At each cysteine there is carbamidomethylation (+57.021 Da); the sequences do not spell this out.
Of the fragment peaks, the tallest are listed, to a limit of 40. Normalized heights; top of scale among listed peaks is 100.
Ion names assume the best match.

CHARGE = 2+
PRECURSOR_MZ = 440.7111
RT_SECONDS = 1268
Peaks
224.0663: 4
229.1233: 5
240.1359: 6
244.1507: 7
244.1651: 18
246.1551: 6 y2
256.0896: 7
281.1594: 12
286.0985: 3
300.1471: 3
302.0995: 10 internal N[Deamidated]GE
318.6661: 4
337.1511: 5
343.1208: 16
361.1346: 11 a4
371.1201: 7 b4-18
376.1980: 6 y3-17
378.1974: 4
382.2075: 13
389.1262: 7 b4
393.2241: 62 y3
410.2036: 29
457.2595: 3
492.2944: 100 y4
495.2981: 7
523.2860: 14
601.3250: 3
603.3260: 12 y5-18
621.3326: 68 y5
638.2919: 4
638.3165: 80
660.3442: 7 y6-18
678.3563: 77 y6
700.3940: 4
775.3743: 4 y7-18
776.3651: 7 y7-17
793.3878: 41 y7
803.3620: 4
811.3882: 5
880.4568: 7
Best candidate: SN[Deamidated]GEVFAR, 0.98
Mods: deamidation on N2
Theoretical neutral mass: 879.4086 Da
Explained intensity: 62%
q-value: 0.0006
Protein match: Phosphonates-binding protein (CCNA_00367, A0A0H3C4D8)
Residues: 104-111
Neutral mass: 879.408 Da
Residues whose order the peaks leave open: A7-R8

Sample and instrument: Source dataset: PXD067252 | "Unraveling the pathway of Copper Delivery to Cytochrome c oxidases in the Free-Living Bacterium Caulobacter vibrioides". Sample species: Caulobacter vibrioides NA1000. Protein cleavage by trypsin. Mass spectrometer used: timsTOF Pro.